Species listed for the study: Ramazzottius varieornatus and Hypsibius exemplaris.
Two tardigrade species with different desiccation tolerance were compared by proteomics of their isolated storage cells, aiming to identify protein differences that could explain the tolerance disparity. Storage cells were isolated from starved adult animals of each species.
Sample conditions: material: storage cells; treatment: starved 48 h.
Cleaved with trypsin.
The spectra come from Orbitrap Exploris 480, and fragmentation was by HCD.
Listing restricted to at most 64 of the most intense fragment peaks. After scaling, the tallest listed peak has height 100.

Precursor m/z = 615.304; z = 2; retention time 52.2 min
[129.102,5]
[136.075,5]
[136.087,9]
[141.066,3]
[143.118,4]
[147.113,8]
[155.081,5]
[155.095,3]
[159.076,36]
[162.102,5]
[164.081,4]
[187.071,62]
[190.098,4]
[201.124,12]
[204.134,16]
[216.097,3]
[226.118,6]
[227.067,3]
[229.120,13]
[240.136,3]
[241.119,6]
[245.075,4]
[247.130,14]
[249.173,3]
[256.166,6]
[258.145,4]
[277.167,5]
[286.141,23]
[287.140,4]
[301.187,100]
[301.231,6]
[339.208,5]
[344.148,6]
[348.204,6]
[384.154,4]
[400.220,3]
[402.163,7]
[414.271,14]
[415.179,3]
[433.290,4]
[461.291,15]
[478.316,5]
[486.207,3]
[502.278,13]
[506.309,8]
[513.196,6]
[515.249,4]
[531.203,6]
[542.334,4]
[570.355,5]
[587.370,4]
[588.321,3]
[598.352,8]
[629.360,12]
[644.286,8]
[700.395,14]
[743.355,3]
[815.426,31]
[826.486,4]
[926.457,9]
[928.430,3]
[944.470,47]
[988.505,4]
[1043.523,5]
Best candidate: DAVEDASQLPGK, 99%
Bonds covered: 10 of 11
Protein: Vacuolar protein sorting-associated protein 13 (RvY_17060-1, A0A1D1W7X1)
Organism: Ramazzottius varieornatus
Marked peaks: 129.102 y1-H2O+; 147.113 y1+; 155.081 PG internal; 159.076 a2+; 187.071 b2+; 201.124 VE-CO internal; 204.134 y2+; 216.097 SQ internal; 227.067 ED-H2O internal; 229.120 VE internal; 245.075 ED internal; 258.145 a3+; 286.141 b3+; 301.187 y3+; 344.148 VED internal; 400.220 ASQL internal; 402.163 DASQ internal; 414.271 y4+; 415.179 b4+; 542.334 y5+; 629.360 y6+; 700.395 y7+; 815.426 y8+; 926.457 y9-H2O+; 944.470 y9+; 1043.523 y10+